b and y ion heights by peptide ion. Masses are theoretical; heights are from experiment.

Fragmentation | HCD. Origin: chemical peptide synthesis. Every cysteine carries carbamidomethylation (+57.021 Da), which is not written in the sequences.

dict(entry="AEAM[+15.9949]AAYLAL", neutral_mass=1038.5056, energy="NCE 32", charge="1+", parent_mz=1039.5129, mz=[908.418, 837.381, 724.297, 561.234, 490.197, 419.159, 316.223, 272.124, 203.139, 201.087], intensity=[58, 230, 561, 1000, 947, 635, 26, 457, 35, 168], assignment=["b9", "b8", "b7", "b6", "b5", "b4", "y3", "b3", "y2", "b2"])

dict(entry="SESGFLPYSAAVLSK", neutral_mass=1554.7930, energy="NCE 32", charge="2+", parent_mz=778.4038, mz=[1339.726, 1252.694, 1195.672, 1048.604, 935.520, 838.467, 718.341, 675.404, 621.288, 588.372, 524.805, 517.334, 508.204, 468.263, 446.297, 361.135, 347.229, 304.114, 234.145, 217.082, 147.113], intensity=[57, 46, 31, 199, 1000, 59, 3, 103, 27, 39, 18, 55, 78, 77, 75, 47, 77, 41, 62, 167, 19], assignment=["y13", "y12", "y11", "y10", "y9", "y8", "b7", "y7", "b6", "y6", "y10²⁺", "y5", "b5", "y9²⁺", "y4", "b4", "y3", "b3", "y2", "b2", "y1"])

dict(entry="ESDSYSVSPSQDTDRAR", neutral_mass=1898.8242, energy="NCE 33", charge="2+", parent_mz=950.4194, mz=[1318.635, 1282.507, 1231.603, 1132.534, 1045.502, 885.898, 855.337, 842.382, 784.869, 768.305, 741.353, 733.359, 669.236, 659.821, 618.332, 616.305, 582.204, 566.771, 523.255, 419.141, 402.257, 332.109, 246.156, 217.082, 175.119], intensity=[20, 8, 11, 59, 58, 163, 22, 58, 1000, 12, 46, 21, 22, 84, 208, 35, 20, 123, 83, 32, 303, 25, 70, 8, 92], assignment=["y12", "b12", "y11", "y10", "y9", "y16²⁺", "b8", "y15²⁺", "y14²⁺", "b7", "y13²⁺", "y6", "b6", "y12²⁺", "y5", "y11²⁺", "b5", "y10²⁺", "y9²⁺", "b4", "y3", "b3", "y2", "b2", "y1"])

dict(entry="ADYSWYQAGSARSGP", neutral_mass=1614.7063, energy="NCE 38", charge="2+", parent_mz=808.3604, mz=[1429.650, 1266.586, 1179.554, 993.475, 830.411, 702.353, 631.316, 623.246, 574.294, 487.262, 437.167, 416.225, 350.135, 260.124, 187.071, 173.092, 116.071], intensity=[15, 159, 262, 1000, 798, 942, 796, 29, 173, 160, 199, 138, 242, 54, 159, 77, 292], assignment=["y13", "y12", "y11", "y10", "y9", "y8", "y7", "b5", "y6", "y5", "b4", "y4", "b3", "y3", "b2", "y2", "y1"])

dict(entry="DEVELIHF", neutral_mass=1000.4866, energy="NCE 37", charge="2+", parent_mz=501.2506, mz=[757.424, 658.356, 529.313, 473.188, 416.229, 344.145, 303.145, 245.077, 166.086], intensity=[84, 134, 91, 11, 128, 27, 1000, 594, 83], assignment=["y6", "y5", "y4", "b4", "y3", "b3", "y2", "b2", "y1"])

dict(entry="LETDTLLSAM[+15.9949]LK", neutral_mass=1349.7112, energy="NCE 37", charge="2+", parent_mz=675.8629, mz=[1237.634, 1108.592, 1007.544, 892.517, 873.456, 791.470, 786.424, 678.385, 673.340, 619.321, 565.301, 560.256, 504.276, 478.269, 459.209, 407.232, 344.182, 260.197, 243.134, 147.113], intensity=[21, 141, 78, 151, 11, 202, 10, 610, 28, 11, 748, 59, 44, 278, 54, 340, 100, 235, 1000, 173], assignment=["y11", "y10", "y9", "y8", "b8", "y7", "b7", "y6", "b6", "y11²⁺", "y5", "b5", "y9²⁺", "y4", "b4", "y3", "b3", "y2", "b2", "y1"])

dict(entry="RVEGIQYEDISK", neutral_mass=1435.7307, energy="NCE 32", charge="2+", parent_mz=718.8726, mz=[1290.632, 1280.637, 1203.600, 1181.568, 1090.516, 1052.526, 995.504, 975.489, 882.420, 846.447, 754.362, 683.383, 645.820, 602.304, 591.298, 591.288, 555.325, 545.762, 488.248, 462.256, 442.241, 423.727, 385.219, 347.229, 342.195, 256.177, 234.145, 147.113], intensity=[104, 9, 169, 10, 1000, 25, 4, 149, 13, 126, 54, 430, 27, 4, 51, 51, 233, 43, 30, 153, 44, 48, 141, 283, 60, 28, 906, 299], assignment=["b11", "y11", "b10", "y10", "b9", "y9", "y8", "b8", "y7", "b7", "y6", "b6", "b11²⁺", "b10²⁺", "y5", "y10²⁺", "b5", "b9²⁺", "b8²⁺", "y4", "b4", "b7²⁺", "b3", "y3", "b6²⁺", "b2", "y2", "y1"])

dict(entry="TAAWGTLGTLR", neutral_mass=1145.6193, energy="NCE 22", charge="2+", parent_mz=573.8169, mz=[1045.579, 974.542, 972.515, 903.505, 859.431, 758.383, 717.425, 701.362, 660.404, 588.278, 559.356, 523.293, 487.775, 487.230, 452.256, 446.272, 430.208, 389.251, 288.203, 244.129, 175.119, 173.092], intensity=[9, 308, 4, 455, 5, 12, 1000, 40, 167, 35, 148, 35, 418, 65, 194, 263, 252, 51, 25, 438, 27, 450], assignment=["y10", "y9", "b10", "y8", "b9", "b8", "y7", "b7", "y6", "b6", "y5", "y10²⁺", "y9²⁺", "b5", "y8²⁺", "y4", "b4", "y3", "y2", "b3", "y1", "b2"])

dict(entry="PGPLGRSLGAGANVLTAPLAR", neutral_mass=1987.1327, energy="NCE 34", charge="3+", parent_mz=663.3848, mz=[1247.686, 1148.617, 1082.632, 1034.574, 1025.610, 963.537, 954.573, 946.047, 917.536, 907.518, 906.516, 869.010, 840.530, 835.478, 812.468, 778.457, 741.462, 680.888, 665.373, 628.378, 624.346, 578.341, 574.812, 527.330, 517.791, 482.272, 456.293, 453.761, 422.240, 418.243, 389.732, 371.235, 365.218, 359.240, 333.190, 264.169, 252.134, 246.156, 228.650, 175.119, 155.081], intensity=[44, 149, 15, 85, 12, 56, 67, 160, 81, 21, 51, 19, 117, 37, 55, 43, 765, 14, 25, 1000, 232, 15, 856, 308, 248, 135, 350, 53, 13, 15, 9, 11, 48, 12, 8, 16, 37, 12, 65, 162, 136], assignment=["b14", "b13", "y11", "b12", "y10", "b11", "y9", "y20²⁺", "y19²⁺", "b20²⁺", "b10", "y18²⁺", "y8", "b9", "y17²⁺", "b8", "y7", "b15²⁺", "b7", "y6", "b14²⁺", "b6", "b13²⁺", "y5", "b12²⁺", "b11²⁺", "y4", "b10²⁺", "b5", "b9²⁺", "b8²⁺", "y7²⁺", "b4", "y3", "b7²⁺", "y5²⁺", "b3", "y2", "y4²⁺", "y1", "b2"])

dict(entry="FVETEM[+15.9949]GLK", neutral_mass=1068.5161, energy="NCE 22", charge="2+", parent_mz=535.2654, mz=[923.418, 922.455, 823.387, 810.334, 753.312, 694.344, 606.277, 593.296, 477.234, 464.254, 461.731, 412.197, 376.187, 317.218, 260.197, 247.144, 147.113], intensity=[26, 74, 1000, 1, 3, 201, 3, 38, 12, 20, 44, 22, 68, 16, 4, 449, 23], assignment=["b8", "y8", "y7", "b7", "b6", "y6", "b5", "y5", "b4", "y4", "y8²⁺", "y7²⁺", "b3", "y3", "y2", "b2", "y1"])